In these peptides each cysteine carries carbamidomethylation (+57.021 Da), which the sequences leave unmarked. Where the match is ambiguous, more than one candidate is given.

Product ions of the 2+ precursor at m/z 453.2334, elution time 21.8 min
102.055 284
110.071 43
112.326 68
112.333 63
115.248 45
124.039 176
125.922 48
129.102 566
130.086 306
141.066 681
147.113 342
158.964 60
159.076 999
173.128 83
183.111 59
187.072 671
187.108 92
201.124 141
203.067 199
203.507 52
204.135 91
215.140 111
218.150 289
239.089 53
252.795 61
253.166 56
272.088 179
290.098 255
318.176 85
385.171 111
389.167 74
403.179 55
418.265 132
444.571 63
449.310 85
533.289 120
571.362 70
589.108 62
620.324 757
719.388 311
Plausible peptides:
1. GEVSDSLAK: 0.99
Mods: none | Calculated mass: 904.4502 Da | Precursor error: +2.3 ppm | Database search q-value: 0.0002 | Protein: Uncharacterized protein (TPE_0042, S5ZR86)
Matched peaks: 102.055 (immonium E) | 129.102 (y1-H2O) | 130.086 (y1-NH3) | 147.113 (y1) | 159.076 (a2) | 187.072 (b2) | 187.108 (int(VS)) | 201.124 (y2-NH3) | 203.067 (int(SD)) | 218.150 (y2) | 272.088 (int(SDS-H2O)) | 290.098 (int(SDS)) | 389.167 (int(VSDS)) | 403.179 (int(SDSL)) | 418.265 (y4) | 533.289 (y5) | 620.324 (y6) | 719.388 (y7)

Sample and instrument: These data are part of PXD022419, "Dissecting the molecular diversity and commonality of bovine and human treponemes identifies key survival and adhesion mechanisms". Experimental condition: organism: Treponema pedis; material: cell pellet. Peptides were produced with trypsin as the protease. The peptides were measured on Q Exactive.